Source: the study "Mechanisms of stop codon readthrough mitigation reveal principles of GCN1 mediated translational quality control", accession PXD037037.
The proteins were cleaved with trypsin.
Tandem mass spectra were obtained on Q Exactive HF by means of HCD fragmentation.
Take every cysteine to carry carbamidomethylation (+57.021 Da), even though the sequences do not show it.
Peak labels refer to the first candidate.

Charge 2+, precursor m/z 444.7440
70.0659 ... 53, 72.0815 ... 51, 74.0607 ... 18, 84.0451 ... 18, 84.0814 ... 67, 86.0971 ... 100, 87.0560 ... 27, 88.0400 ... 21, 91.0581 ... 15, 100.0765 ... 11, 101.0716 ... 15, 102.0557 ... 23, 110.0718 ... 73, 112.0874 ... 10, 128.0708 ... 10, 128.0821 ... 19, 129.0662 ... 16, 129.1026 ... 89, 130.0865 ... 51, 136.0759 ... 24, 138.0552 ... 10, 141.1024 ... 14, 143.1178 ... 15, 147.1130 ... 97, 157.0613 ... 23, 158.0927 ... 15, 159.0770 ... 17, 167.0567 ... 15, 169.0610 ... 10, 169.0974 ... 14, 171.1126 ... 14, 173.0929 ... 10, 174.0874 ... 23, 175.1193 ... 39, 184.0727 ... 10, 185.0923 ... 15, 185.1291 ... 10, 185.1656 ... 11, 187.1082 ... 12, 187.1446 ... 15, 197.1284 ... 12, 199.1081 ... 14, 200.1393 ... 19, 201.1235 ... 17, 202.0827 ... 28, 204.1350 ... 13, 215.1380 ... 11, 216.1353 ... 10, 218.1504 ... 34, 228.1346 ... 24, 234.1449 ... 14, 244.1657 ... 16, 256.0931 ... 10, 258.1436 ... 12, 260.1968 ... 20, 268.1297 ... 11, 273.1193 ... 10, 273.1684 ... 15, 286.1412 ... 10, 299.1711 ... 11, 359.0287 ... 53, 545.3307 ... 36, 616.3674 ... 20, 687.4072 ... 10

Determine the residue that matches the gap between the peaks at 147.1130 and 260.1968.
Measured gap 113.0838 versus residue mass 113.0841: a match to leucine or isoleucine (L/I).

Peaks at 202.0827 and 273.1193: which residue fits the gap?
The residue mass of alanine (A) is 71.0371, which matches the gap of 71.0366.

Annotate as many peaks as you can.
147.11 -> y1 +K, 260.20 -> y2 +L, 545.33 -> y5 +PST, 273.17 -> y5++, 616.37 -> y6 +A, 687.41 -> y7 +A, 202.08 -> b2 +NS, 273.12 -> b3 +A, 129.10 -> y1-H2O, 130.09 -> y1-NH3, 184.07 -> b2-H2O, 256.09 -> b3-NH3, 87.06 -> a1, 174.09 -> a2, 268.13 -> int PST-H2O, 286.14 -> int PST, 70.07 -> immonium P, 74.06 -> immonium T, 84.08 -> immonium K-NH3, 86.10 -> immonium L/I

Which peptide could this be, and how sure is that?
{"NSAAPSTLK": "98%"}

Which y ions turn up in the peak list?
y1, y2, y5, y6 and y7.

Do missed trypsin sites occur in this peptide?
None were missed.

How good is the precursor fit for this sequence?
The calculated m/z equals 444.7429; accordingly, the error equals +2.5 ppm.